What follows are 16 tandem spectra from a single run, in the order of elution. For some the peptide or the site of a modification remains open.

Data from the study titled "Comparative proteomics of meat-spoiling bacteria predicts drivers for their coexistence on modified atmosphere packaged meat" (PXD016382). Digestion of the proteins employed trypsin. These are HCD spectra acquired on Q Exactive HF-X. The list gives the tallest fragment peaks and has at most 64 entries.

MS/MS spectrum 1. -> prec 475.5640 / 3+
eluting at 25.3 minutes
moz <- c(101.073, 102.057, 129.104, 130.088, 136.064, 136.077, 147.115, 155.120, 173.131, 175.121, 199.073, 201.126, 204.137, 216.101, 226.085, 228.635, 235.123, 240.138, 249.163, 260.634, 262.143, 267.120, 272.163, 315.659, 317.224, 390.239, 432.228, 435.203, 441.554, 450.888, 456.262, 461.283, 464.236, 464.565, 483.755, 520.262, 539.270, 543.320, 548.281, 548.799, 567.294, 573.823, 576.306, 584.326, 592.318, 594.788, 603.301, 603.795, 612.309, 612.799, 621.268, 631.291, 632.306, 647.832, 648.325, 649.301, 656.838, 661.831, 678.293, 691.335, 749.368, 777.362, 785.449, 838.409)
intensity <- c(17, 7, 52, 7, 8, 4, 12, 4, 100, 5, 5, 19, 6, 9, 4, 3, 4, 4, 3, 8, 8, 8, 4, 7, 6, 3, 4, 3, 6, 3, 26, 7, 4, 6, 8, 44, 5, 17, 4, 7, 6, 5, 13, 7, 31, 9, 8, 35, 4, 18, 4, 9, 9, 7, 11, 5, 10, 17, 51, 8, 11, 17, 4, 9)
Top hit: RYDEGGVQPM[+15.9949]TR, 99%
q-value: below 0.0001; Source protein: Pseudouridine synthase (KII88_01245, A0AB35FX89)
Explained peaks:
- 101.073: imm. Q
- 102.057: imm. E
- 136.077: imm. Y
- 175.121: y1
- 228.635: y4-CH4SO^2
- 260.634: y4^2
- 315.659: y5-H2O^2
- 435.203: b3
- 456.262: y4-CH4SO
- 520.262: y4
- 584.326: y5-CH4SO
- 621.268: b5
- 631.291: y5-NH3
- 648.325: y5
- 678.293: b6
- 749.368: a7
- 777.362: b7

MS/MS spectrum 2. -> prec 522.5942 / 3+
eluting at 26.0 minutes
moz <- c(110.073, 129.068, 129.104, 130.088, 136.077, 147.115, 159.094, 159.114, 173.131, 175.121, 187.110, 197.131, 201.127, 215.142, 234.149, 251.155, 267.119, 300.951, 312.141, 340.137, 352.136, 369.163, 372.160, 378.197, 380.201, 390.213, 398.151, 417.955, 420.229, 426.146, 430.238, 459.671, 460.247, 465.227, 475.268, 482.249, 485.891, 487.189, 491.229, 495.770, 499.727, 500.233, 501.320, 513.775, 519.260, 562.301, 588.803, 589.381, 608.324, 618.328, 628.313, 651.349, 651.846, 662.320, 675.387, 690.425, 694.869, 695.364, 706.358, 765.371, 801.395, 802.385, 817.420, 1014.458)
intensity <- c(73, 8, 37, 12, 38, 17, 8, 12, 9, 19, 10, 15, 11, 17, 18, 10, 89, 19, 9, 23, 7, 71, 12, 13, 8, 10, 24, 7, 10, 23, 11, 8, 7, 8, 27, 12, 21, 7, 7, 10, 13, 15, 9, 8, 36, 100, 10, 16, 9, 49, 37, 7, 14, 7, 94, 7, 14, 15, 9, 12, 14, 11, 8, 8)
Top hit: EIM[+15.9949]DAANDTGASVKK, 90%
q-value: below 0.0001; Source protein: Small ribosomal subunit protein uS7 (rpsG, A0AB35G099)
Explained peaks:
- 129.104: y1-H2O
- 130.088: y1-NH3
- 147.115: y1
- 215.142: a2
- 372.160: b3-H2O
- 460.247: y9^2
- 487.189: b4-H2O
- 495.770: y10^2
- 588.803: y12^2
- 589.381: y6
- 662.320: y13^2
- 690.425: y7

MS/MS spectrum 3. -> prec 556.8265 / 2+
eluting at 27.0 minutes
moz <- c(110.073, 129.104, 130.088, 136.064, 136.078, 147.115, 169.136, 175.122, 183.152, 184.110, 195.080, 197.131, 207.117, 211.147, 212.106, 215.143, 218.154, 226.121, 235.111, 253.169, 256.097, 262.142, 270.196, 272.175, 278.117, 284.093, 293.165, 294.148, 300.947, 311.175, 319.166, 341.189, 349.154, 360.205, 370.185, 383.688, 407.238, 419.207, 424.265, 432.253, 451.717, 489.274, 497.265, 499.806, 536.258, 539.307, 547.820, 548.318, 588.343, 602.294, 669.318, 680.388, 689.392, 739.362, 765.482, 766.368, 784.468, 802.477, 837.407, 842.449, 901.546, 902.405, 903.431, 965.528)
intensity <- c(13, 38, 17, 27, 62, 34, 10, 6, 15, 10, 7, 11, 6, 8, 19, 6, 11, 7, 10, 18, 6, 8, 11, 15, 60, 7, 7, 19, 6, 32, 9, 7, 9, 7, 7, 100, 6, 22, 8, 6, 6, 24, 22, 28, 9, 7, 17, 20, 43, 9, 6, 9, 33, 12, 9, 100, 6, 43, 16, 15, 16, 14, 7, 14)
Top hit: NPVLTPDKTK, 99%
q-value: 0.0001
Explained peaks:
- 129.104: y1-H2O
- 130.088: y1-NH3
- 147.115: y1
- 184.110: a2
- 195.080: b2-NH3
- 212.106: b2
- 293.165: b3-H2O
- 294.148: b3-NH3
- 311.175: b3
- 407.238: b4-NH3
- 424.265: b4
- 499.806: y9^2
- 547.820: prec-H2O^2
- 548.318: prec-NH3^2
- 588.343: y5
- 689.392: y6
- 784.468: y7-H2O
- 802.477: y7
- 901.546: y8

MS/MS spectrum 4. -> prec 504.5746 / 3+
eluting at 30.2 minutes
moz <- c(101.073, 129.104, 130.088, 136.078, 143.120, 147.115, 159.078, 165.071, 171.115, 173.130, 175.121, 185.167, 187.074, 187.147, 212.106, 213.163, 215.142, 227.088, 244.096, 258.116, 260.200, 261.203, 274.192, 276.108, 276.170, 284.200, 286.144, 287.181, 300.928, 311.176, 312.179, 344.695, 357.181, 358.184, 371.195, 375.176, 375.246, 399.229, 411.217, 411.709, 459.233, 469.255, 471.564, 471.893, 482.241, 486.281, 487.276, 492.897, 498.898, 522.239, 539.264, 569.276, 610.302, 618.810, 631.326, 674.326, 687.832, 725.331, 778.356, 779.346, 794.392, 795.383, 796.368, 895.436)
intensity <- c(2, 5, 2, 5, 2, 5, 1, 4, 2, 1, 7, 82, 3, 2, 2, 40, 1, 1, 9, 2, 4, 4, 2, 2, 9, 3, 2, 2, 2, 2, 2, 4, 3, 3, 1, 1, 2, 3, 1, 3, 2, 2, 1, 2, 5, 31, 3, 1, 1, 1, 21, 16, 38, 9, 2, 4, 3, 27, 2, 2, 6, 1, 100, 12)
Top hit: M[+15.9949]QVGYNDDEIRR, 90%
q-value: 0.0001
Explained peaks:
- 101.073: imm. Q
- 136.078: imm. Y
- 175.121: y1
- 212.106: b2-CH4SO
- 276.108: b2
- 287.181: y4^2
- 311.176: b3-CH4SO
- 344.695: y5^2
- 375.176: b3
- 459.233: y7^2
- 498.898: prec-NH3^3
- 569.276: y9^2
- 610.302: y10-NH3^2
- 618.810: y10^2
- 674.326: y11-NH3^2

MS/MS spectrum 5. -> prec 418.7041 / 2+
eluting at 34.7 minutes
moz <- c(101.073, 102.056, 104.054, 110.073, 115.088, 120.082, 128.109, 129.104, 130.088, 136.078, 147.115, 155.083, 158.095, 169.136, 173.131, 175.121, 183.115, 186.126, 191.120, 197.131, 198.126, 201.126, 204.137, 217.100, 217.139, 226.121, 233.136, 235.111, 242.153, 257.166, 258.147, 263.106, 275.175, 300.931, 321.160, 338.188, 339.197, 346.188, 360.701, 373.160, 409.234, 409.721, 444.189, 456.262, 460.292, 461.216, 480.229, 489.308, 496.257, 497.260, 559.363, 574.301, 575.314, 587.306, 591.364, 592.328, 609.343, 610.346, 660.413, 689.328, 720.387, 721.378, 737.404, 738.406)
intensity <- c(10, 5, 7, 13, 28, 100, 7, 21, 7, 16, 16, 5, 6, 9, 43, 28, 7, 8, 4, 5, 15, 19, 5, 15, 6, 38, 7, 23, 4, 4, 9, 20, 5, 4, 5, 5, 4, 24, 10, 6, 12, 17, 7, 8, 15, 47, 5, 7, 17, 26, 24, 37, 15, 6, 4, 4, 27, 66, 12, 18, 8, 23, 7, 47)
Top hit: FDIDGNR, 99%
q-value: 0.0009
Explained peaks:
- 120.082: imm. F
- 158.095: y1-NH3
- 175.121: y1
- 235.111: a2
- 263.106: b2
- 346.188: y3
- 444.189: y4-NH3
- 461.216: y4
- 574.301: y5
- 689.328: y6

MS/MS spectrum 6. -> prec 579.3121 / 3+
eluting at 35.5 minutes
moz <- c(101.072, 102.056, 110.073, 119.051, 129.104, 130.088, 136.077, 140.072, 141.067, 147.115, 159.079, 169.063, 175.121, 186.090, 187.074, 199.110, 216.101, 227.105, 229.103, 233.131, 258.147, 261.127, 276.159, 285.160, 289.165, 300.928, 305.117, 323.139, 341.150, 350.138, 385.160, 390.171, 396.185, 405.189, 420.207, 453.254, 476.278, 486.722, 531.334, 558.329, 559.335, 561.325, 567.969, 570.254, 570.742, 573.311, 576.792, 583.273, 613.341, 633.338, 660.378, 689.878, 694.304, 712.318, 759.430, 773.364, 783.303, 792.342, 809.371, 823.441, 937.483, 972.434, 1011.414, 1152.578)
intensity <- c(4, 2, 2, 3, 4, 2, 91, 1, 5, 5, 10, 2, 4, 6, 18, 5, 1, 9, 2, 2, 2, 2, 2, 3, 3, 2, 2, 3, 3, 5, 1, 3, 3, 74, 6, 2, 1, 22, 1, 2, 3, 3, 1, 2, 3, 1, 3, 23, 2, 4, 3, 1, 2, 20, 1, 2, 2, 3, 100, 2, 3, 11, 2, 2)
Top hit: QTQIISQNYEEVRK, 50%; or QTQILSQNYEEVRK, 50%
Explained peaks, assuming the first:
- 101.072: a1
- 102.056: imm. E
- 129.104: y1-H2O
- 130.088: y1-NH3
- 136.077: imm. Y
- 147.115: y1
- 341.150: b3-NH3
- 453.254: b4-H2O
- 531.334: y4
- 573.311: prec-H2O^3
- 576.792: y9^2
- 633.338: y10^2
- 660.378: y5
- 689.878: y11^2
- 823.441: y6
- 937.483: y7
- 1152.578: y9
Probably mixed in: GEYPEYMNR, 2+, precursor 579.76. Ions: y1 175.121, b2 187.074, y2 289.165, b3 350.138, y3 420.207, y4 583.273, y5 712.318, y6 809.371, y7 972.434

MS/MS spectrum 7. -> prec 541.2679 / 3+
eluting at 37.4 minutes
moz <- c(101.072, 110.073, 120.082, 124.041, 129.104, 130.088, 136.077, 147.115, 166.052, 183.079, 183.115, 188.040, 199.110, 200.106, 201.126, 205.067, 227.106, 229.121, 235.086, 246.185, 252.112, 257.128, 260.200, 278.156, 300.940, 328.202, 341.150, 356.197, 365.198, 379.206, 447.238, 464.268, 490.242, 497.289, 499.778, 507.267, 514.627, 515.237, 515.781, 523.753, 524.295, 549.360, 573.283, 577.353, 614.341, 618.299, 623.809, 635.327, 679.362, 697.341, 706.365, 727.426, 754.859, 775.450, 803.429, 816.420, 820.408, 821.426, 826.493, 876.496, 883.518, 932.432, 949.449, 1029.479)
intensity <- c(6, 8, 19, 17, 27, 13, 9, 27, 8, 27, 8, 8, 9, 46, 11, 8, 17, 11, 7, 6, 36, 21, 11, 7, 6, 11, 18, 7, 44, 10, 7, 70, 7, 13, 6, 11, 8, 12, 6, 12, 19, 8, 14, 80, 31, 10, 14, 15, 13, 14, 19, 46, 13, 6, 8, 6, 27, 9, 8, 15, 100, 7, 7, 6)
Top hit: LDFTSQNHGYAVNR, 90%
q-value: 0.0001
Explained peaks:
- 101.072: imm. Q
- 110.073: imm. H
- 120.082: imm. F
- 136.077: imm. Y
- 201.126: a2
- 229.121: b2
- 573.283: y10^2
- 623.809: y11^2
- 679.362: y6
- 697.341: y12^2
- 754.859: y13^2
- 816.420: y7

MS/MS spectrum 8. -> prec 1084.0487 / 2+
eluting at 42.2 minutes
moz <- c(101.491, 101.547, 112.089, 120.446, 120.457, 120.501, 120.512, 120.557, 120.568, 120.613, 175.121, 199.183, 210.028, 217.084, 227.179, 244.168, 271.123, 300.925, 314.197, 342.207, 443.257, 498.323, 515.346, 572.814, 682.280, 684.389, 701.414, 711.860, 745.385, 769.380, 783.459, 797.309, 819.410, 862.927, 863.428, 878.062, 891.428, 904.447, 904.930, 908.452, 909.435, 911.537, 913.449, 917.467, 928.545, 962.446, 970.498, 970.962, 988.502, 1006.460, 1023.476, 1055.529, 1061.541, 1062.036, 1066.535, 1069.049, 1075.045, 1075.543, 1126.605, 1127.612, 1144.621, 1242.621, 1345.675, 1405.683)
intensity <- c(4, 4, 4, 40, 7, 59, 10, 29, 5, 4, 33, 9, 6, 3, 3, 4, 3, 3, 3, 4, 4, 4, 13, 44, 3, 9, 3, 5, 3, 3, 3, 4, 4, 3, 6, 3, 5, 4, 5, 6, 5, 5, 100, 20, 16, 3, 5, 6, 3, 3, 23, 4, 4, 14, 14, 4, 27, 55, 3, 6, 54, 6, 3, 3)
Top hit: LIDTSTNYDSEGAVGEAIRR, 99%
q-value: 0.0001
Explained peaks:
- 112.089: imm. R-NH3
- 175.121: y1
- 199.183: a2
- 217.084: int. DT
- 227.179: b2
- 314.197: y2-NH3
- 342.207: b3
- 443.257: b4
- 498.323: y4-NH3
- 515.346: y4
- 572.814: y11^2
- 684.389: y6-NH3
- 701.414: y6
- 711.860: y13^2
- 745.385: b7
- 783.459: y7-NH3
- 819.410: y15^2
- 862.927: y16^2
- 863.428: y16^2 iso1
- 891.428: b8-NH3
- 904.447: y17-H2O^2
- 904.930: y17-NH3^2
- 908.452: b8
- 913.449: y17^2
- 928.545: y9
- 962.446: y18-NH3^2
- 970.962: y18^2
- 1023.476: b9
- 1075.045: prec-H2O^2
- 1075.543: prec-NH3^2
- 1126.605: y11-H2O
- 1144.621: y11
- 1242.621: y12-NH3
- 1405.683: y13-NH3

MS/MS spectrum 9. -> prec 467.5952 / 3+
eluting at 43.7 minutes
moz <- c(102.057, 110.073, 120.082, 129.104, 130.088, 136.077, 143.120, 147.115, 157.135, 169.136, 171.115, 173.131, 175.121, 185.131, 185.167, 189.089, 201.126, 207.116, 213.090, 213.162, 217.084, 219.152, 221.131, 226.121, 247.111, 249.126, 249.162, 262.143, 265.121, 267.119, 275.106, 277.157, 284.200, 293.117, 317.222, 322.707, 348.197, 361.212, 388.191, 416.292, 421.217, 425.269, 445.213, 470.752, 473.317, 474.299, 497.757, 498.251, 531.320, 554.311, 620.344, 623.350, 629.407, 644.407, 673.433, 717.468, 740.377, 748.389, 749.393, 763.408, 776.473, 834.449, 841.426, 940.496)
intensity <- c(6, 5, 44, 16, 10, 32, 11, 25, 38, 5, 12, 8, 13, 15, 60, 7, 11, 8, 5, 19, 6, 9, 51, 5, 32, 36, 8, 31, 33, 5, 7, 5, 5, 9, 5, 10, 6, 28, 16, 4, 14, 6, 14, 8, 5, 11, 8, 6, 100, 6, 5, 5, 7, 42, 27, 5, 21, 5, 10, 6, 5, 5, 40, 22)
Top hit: LVTFVTGEEHIR, 99%
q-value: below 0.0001
Explained peaks:
- 102.057: imm. E
- 110.073: imm. H
- 120.082: imm. F
- 175.121: y1
- 185.167: a2
- 213.162: b2
- 348.197: int. VTF
- 421.217: y7^2
- 425.269: y3
- 470.752: y8^2
- 554.311: y4
- 740.377: y6
- 841.426: y7
- 940.496: y8

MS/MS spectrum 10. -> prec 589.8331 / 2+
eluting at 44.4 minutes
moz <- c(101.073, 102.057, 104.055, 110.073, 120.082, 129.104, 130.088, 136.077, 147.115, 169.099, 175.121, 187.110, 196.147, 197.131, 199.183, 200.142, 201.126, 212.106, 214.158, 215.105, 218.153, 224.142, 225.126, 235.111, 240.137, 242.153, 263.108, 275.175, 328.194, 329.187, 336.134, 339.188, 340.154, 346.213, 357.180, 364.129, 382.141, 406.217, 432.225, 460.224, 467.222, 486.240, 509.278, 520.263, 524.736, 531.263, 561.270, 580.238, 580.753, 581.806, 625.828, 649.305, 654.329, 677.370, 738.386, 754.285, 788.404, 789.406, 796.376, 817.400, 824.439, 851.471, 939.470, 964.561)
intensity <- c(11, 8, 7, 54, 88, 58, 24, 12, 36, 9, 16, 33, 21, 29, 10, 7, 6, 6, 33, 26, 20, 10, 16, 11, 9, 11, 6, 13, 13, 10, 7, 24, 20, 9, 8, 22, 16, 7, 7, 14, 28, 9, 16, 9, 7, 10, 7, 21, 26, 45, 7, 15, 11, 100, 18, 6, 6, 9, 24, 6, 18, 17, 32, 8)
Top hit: DVILNTYNVK, 90%
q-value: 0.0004; Source protein: Cys-tRNA(Pro)/Cys-tRNA(Cys) deacylase (KII88_08420, A0AB35G1B2)
Explained peaks:
- 129.104: y1-H2O
- 130.088: y1-NH3
- 136.077: imm. Y
- 147.115: y1
- 187.110: a2
- 215.105: b2
- 328.194: b3
- 738.386: y6
- 851.471: y7
- 964.561: y8
Probably mixed in: QLDFPAYQAK, 2+, precursor 590.81. Ions: y2 218.153, b2 242.153, y3 346.213, b3 357.180, y4 509.278, y6 677.370, y7 824.439, y8 939.470

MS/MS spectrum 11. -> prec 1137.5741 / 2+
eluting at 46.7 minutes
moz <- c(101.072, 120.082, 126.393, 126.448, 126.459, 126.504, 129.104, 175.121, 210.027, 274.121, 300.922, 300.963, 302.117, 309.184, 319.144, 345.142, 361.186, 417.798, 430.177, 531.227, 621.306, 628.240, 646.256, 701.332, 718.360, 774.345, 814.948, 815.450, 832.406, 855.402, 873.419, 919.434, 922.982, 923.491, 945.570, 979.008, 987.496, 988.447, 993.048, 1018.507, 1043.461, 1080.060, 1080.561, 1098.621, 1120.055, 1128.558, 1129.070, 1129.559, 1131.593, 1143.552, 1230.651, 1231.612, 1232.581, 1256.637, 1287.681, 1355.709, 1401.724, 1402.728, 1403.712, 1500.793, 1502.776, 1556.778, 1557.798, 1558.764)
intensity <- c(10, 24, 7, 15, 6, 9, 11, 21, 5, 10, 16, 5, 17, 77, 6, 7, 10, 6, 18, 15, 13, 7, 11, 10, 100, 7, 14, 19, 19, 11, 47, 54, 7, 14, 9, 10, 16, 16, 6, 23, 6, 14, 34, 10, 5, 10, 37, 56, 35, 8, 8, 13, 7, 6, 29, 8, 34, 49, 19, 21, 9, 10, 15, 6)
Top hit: DWQTDKVNGVLVSNPPYGER, 99%
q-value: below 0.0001
Explained peaks:
- 101.072: imm. Q
- 175.121: y1
- 274.121: a2
- 302.117: b2
- 345.142: int. QTD
- 361.186: y3
- 430.177: b3
- 531.227: b4
- 621.306: y5
- 628.240: b5-H2O
- 646.256: b5
- 701.332: y6-NH3
- 718.360: y6
- 774.345: b6
- 814.948: y15^2
- 815.450: y15^2 iso1
- 832.406: y7
- 855.402: b7-H2O
- 873.419: b7
- 919.434: y8
- 922.982: y17^2
- 923.491: y17^2 iso1
- 1018.507: y9
- 1080.060: y19^2
- 1080.561: y19^2 iso1
- 1128.558: prec-H2O^2
- 1129.070: prec-NH3^2
- 1131.593: y10
- 1143.552: b10
- 1230.651: y11
- 1256.637: b11
- 1287.681: y12
- 1355.709: b12
- 1401.724: y13
- 1402.728: y13 iso1
- 1500.793: y14
- 1556.778: b14

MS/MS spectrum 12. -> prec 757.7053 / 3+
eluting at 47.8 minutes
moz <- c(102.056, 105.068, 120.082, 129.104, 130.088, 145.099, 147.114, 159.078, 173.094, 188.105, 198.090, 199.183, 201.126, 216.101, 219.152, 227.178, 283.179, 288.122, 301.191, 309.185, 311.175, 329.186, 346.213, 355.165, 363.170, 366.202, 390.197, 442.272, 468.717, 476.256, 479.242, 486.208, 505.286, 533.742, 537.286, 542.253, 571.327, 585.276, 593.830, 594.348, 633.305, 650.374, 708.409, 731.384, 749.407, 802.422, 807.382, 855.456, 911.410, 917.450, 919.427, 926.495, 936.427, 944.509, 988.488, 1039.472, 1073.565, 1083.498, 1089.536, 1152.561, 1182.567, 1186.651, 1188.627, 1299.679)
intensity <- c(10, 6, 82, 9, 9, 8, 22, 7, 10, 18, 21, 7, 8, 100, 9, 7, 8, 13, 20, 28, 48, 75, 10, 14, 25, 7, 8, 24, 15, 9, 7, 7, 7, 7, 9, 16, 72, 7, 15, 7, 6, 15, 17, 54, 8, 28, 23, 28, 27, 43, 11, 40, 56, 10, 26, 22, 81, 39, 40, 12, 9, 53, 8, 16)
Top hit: NNHIDNVEFVTADAPEQMVK, 99%
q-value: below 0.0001; Source protein: 23S rRNA (Uracil(1939)-C(5))-methyltransferase RlmD (rlmD, A0AB35G1W6)
Explained peaks:
- 102.056: imm. E
- 120.082: imm. F
- 129.104: y1-H2O
- 130.088: y1-NH3
- 147.114: y1
- 288.122: int. TAD
- 355.165: int. PEQ
- 468.717: b8^2
- 479.242: b4
- 486.208: int. PEQM
- 505.286: y4
- 533.742: b9-NH3^2
- 542.253: b9^2
- 585.276: int. PEQMV
- 633.305: b11-H2O^2
- 731.384: y6
- 802.422: y7
- 807.382: b7
- 917.450: y8
- 936.427: b8
- 988.488: y9
- 1083.498: b9
- 1089.536: y10
- 1182.567: b10
Probably mixed in: NTIIFAFHPQAQK, 2+, precursor 757.92. Ions: b2 216.101, b3 329.186, y3 346.213, b4 442.272, y5 571.327, y7 855.456, y8 926.495, b8 944.509, y9 1073.565, y10 1186.651

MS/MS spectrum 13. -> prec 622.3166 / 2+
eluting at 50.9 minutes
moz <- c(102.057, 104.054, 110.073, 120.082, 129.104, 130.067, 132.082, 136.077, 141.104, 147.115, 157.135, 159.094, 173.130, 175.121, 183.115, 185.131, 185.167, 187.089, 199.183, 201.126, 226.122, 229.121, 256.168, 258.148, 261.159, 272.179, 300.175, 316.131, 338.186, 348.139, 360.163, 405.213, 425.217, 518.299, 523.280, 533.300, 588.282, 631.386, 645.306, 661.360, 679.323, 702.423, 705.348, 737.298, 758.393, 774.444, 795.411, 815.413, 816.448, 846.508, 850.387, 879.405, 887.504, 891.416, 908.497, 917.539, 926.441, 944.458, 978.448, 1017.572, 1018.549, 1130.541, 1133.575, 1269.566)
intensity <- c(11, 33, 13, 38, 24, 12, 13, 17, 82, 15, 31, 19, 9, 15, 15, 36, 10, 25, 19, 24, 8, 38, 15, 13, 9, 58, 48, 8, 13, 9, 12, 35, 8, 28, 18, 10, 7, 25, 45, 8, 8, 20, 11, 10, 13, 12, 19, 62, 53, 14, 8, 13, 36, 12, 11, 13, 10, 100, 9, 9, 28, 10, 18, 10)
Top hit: LWEGLGYYSR, 99%
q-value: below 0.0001
Explained peaks:
- 102.057: imm. E
- 136.077: imm. Y
- 159.094: imm. W
- 175.121: y1
- 272.179: a2
- 300.175: b2
- 425.217: y3
- 588.282: y4
- 645.306: y5
- 758.393: y6
- 815.413: y7
- 926.441: y8-H2O
- 944.458: y8
- 1130.541: y9

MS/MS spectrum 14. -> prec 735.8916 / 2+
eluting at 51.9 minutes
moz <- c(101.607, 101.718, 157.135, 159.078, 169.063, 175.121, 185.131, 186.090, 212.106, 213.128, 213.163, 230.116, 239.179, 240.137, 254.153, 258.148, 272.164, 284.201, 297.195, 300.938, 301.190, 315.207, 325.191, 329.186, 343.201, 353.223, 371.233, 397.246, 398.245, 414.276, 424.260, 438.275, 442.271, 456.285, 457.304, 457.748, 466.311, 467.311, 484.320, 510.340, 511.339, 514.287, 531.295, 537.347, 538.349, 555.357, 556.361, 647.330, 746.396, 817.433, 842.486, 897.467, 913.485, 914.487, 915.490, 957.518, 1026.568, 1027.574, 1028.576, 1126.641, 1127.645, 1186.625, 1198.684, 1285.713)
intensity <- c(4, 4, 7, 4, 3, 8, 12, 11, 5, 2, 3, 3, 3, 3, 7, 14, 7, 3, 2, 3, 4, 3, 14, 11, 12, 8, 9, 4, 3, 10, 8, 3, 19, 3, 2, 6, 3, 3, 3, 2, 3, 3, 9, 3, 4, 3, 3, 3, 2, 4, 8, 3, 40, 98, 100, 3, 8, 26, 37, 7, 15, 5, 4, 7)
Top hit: GQVTQDPLWGELK, 90%
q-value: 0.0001
Explained peaks:
- 169.063: b2-NH3
- 186.090: b2
- 371.233: y3-H2O
- 842.486: y7
- 957.518: y8
- 1186.625: y10

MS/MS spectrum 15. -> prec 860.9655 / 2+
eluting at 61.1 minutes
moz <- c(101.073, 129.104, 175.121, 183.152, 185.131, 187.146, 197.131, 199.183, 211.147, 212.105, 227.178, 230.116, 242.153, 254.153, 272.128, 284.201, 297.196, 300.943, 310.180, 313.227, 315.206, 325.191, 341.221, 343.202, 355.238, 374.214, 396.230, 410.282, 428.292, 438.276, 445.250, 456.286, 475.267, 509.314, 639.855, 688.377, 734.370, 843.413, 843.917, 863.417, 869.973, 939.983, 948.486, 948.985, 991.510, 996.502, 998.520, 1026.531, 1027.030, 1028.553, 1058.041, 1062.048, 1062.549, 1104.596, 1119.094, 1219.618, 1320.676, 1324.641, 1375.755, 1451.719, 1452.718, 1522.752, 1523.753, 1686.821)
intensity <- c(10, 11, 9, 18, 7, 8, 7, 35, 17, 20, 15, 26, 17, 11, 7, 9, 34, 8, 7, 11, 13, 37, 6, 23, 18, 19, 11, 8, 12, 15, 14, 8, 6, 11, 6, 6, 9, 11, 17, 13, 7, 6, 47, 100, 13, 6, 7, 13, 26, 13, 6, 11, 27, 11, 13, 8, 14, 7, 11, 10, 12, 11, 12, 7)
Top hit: LGLLAQEFFEQAAQR, 90%
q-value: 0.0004; Source protein: Aspartate aminotransferase family protein (KII88_07010, A0AB35G0A8)
Explained peaks:
- 101.073: imm. Q
- 175.121: y1
- 284.201: b3
- 374.214: y3
- 445.250: y4
- 996.502: y8
- 1324.641: y11
Probably mixed in: AGTILAGVPIYAMTDLKEQMTAQR, 3+, precursor 860.13. Ions: b3 230.116, b4 343.202, b5 456.286, y4 475.267, y6 734.370, y7 863.417, y8 991.510, y9 1104.596, y10 1219.618, y11 1320.676, y12 1451.719, y13 1522.752

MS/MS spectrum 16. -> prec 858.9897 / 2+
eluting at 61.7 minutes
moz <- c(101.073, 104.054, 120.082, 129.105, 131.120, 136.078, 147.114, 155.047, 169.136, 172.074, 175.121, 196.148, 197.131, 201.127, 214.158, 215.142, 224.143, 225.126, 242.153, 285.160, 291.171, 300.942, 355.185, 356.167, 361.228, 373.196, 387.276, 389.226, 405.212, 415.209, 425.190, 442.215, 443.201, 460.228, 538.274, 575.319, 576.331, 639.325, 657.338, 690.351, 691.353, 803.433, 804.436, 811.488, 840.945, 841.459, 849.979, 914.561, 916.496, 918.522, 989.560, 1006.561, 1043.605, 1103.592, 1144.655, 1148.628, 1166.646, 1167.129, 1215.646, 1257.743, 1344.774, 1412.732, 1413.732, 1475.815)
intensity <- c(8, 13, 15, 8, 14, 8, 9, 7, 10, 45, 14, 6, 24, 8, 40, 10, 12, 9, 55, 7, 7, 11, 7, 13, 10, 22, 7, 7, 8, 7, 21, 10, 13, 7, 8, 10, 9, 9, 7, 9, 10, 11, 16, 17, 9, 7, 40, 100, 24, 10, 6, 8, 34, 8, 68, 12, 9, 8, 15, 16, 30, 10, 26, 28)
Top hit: QLMSLTEPMSIVVIR, 90%
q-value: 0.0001
Explained peaks:
- 101.073: a1
- 104.054: imm. M
- 175.121: y1
- 197.131: int. LT-H2O
- 201.127: int. SL
- 214.158: a2
- 215.142: int. LT
- 224.143: b2-H2O
- 225.126: b2-NH3
- 242.153: b2
- 355.185: b3-H2O
- 356.167: b3-NH3
- 373.196: b3
- 387.276: y3
- 442.215: b4-H2O
- 443.201: b4-NH3
- 460.228: b4
- 657.338: b6-NH3
- 849.979: prec-H2O^2
- 914.561: y8
- 1043.605: y9
- 1144.655: y10
- 1257.743: y11
- 1344.774: y12
- 1412.732: b13-NH3
- 1475.815: y13